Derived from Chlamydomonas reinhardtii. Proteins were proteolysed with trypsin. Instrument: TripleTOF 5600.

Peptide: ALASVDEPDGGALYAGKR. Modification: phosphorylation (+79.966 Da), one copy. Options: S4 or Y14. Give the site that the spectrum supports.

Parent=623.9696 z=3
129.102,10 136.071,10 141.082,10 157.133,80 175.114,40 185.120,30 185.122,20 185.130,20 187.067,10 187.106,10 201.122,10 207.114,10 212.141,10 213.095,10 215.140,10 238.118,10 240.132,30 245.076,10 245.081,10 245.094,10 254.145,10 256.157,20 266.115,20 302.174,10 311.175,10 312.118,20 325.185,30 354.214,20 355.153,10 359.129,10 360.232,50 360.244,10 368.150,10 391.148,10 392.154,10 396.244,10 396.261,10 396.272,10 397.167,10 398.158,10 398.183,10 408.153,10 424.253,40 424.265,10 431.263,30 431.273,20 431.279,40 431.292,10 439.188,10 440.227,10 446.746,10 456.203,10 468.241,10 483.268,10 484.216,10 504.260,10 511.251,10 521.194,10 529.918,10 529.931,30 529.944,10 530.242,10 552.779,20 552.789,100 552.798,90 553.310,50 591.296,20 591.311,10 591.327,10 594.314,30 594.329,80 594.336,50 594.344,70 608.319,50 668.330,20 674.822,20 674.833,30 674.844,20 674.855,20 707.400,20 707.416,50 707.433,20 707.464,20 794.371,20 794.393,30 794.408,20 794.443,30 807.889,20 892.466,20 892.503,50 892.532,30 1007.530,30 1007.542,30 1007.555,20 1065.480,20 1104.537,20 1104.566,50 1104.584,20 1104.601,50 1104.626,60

ion(s): y11²⁺ at 552.789, y5 at 594.336 and y6 at 707.416 | fits: S4 | does not fit: Y14. The site turns out to be S4: ALAS(ph)VDEPDGGALYAGKR.

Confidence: firm
Fragment ions: 360.232: y3, 431.273: y4, 594.336: y5, 707.416: y6, 354.214: y6²⁺, 892.503: y9, 446.746: y9²⁺, 1007.530: y10, 504.260: y10²⁺, 1104.584: y11, 552.789: y11²⁺, 674.833: y13²⁺, 185.130: b2, 608.319: y12-H2O²⁺, 794.393: y16-H3PO4²⁺, 325.185: b4-H3PO4, 424.253: b5-H3PO4, 668.330: b7-H3PO4, 1065.480: b12-H3PO4, 157.133: a2, 591.311: precursor-H3PO4³⁺, 511.251: internal PDGGAL